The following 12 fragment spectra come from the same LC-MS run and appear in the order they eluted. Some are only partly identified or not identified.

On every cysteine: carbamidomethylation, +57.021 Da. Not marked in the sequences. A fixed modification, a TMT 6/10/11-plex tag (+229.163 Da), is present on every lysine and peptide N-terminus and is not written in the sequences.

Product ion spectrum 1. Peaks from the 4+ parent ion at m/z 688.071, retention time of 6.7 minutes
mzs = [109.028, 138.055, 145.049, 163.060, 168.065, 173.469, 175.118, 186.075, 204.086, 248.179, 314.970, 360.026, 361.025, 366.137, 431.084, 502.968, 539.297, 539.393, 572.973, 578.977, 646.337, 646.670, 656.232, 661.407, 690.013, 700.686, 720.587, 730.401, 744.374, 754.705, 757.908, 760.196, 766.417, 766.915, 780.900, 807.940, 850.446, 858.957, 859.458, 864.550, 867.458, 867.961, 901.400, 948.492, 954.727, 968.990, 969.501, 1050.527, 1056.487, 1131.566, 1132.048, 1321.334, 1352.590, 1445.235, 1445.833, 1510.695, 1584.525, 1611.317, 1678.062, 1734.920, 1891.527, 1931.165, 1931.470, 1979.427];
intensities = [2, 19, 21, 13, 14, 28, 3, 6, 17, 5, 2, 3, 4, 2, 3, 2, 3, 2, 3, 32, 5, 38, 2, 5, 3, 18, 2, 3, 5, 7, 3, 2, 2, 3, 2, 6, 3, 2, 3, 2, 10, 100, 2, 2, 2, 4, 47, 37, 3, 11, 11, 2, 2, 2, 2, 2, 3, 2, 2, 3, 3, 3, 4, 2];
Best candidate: not identified
Observed mass: 2748.255 Da

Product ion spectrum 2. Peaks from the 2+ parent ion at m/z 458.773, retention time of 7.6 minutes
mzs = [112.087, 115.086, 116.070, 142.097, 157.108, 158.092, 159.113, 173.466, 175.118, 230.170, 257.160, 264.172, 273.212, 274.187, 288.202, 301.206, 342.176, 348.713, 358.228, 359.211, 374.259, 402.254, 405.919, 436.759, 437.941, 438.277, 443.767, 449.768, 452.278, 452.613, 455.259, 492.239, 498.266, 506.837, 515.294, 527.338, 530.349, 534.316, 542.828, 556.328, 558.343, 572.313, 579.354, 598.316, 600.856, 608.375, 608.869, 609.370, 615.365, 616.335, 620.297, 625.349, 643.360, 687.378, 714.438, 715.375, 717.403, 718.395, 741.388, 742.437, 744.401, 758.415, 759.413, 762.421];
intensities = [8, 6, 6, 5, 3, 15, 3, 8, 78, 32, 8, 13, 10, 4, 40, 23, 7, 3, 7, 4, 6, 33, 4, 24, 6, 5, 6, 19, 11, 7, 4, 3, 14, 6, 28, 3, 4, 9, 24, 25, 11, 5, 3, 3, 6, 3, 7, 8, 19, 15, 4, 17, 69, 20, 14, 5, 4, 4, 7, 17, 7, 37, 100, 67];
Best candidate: ATPGSVR (tentative, 60%)
Observed mass: 915.531 Da
Fragment annotation:
175.118 y1
274.187 y2
515.294 y5
616.335 y6
301.206 b1
402.254 b2
556.328 b4
643.360 b5
157.108 y1-H2O
158.092 y1-NH3
257.160 y2-NH3
498.266 y5-NH3
625.349 b5-H2O
273.212 a1
374.259 a2
615.365 a5
449.768 parent-H2O^2
112.087 imm(R-NH3)
230.170 cleaved tag

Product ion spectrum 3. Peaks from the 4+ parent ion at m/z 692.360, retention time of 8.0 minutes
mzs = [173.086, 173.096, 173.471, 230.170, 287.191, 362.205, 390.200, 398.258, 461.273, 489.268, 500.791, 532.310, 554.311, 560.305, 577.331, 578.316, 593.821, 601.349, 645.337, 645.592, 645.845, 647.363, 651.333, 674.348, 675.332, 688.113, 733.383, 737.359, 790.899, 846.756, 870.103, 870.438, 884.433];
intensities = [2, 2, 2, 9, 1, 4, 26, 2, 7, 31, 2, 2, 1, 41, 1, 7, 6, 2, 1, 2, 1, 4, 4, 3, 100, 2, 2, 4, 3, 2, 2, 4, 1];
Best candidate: no reliable match
Observed mass: 2765.411 Da

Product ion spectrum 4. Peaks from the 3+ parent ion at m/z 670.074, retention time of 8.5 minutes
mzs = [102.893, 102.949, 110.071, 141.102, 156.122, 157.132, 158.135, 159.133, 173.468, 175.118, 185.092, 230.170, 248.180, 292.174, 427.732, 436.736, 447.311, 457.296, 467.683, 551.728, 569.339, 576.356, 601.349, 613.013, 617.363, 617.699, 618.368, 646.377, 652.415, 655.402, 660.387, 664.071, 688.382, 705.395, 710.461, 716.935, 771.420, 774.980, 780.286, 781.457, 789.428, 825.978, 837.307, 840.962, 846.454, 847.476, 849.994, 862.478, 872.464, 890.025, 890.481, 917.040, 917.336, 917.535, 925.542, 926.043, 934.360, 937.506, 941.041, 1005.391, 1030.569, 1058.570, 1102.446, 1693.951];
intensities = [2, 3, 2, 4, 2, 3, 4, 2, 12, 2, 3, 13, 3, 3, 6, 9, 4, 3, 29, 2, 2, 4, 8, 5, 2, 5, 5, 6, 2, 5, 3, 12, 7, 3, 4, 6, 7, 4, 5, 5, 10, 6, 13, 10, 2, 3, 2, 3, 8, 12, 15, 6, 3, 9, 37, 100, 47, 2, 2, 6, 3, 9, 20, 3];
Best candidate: TEEKKEEAK (leaning, 80%)
Observed mass: 2007.200 Da
Fragment annotation:
447.311 y2
576.356 y3
705.395 y4
710.461 y6^2
774.980 y7^2
652.415 b5^2
716.935 b6^2
781.457 b7^2
664.071 parent-H2O^3
230.170 cleaved tag

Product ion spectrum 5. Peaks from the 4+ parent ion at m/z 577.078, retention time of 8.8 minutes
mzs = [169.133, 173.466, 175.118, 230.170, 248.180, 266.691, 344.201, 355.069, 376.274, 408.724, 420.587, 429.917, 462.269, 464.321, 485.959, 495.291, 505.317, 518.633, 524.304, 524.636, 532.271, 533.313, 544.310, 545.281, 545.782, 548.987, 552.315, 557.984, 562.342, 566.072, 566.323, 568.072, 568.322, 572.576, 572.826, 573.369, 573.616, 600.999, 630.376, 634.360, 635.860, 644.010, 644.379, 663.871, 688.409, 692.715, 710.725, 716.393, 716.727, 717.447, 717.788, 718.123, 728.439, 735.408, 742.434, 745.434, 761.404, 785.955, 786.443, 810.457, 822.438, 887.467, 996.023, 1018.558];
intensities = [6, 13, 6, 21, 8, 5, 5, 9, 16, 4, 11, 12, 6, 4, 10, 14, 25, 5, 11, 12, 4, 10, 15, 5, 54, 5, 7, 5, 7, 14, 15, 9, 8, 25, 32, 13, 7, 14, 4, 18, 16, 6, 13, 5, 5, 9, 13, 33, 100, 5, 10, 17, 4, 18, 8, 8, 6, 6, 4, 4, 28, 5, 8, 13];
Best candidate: none found
Observed mass: 2304.283 Da

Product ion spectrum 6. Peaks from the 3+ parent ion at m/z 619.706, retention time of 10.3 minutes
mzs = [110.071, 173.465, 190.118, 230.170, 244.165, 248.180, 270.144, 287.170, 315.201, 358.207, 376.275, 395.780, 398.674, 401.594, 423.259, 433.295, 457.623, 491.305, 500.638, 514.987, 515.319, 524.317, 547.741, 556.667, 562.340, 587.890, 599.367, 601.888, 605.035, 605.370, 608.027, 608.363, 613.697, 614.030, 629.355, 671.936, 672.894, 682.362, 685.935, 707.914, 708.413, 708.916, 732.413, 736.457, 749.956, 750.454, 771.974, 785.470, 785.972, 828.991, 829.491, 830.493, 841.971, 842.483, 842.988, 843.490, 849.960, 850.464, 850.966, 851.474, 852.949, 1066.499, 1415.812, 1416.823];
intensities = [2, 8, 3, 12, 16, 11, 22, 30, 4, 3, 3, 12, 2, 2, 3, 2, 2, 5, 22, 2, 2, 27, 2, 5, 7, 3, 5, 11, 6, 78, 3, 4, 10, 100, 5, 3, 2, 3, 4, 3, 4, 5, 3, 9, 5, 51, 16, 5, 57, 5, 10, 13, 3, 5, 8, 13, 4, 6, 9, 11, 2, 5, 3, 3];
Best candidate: none found
Observed mass: 1856.096 Da

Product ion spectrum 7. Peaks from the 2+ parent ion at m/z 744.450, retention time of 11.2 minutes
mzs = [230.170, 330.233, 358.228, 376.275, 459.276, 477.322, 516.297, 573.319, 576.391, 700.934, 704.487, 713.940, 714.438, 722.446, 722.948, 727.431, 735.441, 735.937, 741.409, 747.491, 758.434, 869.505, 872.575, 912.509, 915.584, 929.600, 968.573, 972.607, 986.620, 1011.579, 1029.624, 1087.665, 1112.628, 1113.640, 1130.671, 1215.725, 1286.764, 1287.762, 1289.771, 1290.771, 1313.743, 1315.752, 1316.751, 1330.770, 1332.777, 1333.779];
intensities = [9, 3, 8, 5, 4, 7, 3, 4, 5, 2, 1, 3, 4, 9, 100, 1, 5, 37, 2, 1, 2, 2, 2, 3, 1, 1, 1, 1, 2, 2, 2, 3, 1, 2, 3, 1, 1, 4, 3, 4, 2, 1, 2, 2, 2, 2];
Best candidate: unknown
Observed mass: 1486.885 Da

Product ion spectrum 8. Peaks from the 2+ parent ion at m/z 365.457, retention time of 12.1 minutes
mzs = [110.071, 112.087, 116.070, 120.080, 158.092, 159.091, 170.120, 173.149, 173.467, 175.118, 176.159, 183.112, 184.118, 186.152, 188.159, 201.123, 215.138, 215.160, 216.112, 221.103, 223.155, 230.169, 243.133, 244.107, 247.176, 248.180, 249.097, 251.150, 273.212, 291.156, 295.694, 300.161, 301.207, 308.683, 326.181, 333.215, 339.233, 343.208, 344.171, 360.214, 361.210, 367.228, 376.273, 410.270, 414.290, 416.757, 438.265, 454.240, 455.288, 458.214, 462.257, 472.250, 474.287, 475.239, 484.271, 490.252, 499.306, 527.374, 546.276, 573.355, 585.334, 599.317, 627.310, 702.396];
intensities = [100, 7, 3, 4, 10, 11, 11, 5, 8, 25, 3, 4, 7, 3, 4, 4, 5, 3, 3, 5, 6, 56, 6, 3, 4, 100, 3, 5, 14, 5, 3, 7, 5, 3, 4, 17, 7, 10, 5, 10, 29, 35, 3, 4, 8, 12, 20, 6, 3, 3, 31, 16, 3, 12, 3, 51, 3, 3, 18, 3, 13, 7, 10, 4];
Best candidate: no confident match
Observed mass: 728.899 Da

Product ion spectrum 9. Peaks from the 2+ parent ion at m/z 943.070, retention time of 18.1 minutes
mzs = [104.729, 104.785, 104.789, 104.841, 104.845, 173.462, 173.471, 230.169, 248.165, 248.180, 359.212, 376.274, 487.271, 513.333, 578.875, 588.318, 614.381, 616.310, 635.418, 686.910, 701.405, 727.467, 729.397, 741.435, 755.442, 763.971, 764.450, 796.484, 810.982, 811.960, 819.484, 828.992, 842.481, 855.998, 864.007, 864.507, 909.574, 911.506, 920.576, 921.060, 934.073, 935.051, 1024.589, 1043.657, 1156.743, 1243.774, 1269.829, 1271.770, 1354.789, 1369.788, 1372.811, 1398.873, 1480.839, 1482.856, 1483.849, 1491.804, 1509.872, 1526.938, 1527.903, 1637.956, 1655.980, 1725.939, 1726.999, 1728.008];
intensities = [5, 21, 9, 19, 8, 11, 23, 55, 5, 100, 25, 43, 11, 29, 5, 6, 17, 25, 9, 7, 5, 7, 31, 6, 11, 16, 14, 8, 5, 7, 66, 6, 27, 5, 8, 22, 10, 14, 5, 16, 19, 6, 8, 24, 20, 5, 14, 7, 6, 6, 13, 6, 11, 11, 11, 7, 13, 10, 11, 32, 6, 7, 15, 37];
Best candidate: unidentified
Observed mass: 1884.125 Da

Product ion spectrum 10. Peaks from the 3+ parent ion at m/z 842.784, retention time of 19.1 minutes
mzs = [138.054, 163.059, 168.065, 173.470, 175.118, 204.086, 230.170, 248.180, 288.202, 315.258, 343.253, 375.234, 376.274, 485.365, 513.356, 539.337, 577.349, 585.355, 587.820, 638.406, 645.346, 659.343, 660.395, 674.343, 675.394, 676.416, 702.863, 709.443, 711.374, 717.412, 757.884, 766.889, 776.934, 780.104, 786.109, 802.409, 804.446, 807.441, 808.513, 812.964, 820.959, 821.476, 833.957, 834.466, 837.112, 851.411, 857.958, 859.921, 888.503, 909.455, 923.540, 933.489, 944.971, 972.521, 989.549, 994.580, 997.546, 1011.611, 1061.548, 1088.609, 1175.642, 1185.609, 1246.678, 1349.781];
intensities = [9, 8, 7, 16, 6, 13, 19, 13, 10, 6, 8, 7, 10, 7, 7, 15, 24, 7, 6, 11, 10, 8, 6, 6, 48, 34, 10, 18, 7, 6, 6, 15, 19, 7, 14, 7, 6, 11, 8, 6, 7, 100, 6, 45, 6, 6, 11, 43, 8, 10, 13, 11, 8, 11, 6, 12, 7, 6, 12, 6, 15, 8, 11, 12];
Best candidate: no peptide assigned
Observed mass: 2525.330 Da

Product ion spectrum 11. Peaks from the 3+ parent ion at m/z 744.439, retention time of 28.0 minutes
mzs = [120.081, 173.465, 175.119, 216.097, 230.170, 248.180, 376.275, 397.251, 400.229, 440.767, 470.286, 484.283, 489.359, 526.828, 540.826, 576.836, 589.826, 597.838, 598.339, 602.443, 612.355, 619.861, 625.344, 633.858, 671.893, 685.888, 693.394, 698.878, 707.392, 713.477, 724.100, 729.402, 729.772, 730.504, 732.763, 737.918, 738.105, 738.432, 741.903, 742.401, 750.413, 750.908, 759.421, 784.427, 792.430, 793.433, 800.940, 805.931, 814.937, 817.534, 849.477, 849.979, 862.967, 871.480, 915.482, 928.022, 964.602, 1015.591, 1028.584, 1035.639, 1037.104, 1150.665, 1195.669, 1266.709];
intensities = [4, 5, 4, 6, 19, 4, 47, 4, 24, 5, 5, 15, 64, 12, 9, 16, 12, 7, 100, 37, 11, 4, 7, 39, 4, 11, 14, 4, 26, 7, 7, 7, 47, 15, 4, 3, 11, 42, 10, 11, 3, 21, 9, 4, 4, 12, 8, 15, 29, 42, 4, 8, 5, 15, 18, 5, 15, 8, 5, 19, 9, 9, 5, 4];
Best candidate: none found
Observed mass: 2230.295 Da

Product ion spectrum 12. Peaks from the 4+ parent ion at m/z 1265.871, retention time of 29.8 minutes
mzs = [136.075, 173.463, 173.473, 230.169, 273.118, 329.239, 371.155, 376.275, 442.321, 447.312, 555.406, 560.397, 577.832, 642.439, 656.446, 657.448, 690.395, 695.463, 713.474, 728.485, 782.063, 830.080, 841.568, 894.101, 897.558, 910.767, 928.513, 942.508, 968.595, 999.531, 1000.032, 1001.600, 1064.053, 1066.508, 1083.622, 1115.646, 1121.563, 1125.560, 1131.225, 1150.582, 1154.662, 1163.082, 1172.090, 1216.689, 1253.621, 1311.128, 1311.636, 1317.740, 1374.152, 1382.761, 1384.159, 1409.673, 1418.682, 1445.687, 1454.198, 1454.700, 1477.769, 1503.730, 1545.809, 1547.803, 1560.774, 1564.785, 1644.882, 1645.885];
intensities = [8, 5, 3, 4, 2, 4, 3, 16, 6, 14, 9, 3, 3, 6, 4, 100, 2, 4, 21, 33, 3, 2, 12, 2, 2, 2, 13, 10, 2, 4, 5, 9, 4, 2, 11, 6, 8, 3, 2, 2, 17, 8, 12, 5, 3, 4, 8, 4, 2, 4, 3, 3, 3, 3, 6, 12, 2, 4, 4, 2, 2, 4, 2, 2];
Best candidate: no confident match
Observed mass: 5059.455 Da

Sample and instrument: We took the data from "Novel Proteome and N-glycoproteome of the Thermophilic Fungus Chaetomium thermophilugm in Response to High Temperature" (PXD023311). The sample under study is from Thermochaetoides thermophila. Sample conditions: strain: CGMCC 3.17990; material: mycelium; medium: CCM medium; time: 3 days growth; temperature: 30, 50 and 55 °C mixed in one TMT set; fraction: 9. Enzymatic digestion was performed using trypsin. The spectra come from Q Exactive Plus, and fragmentation was by HCD.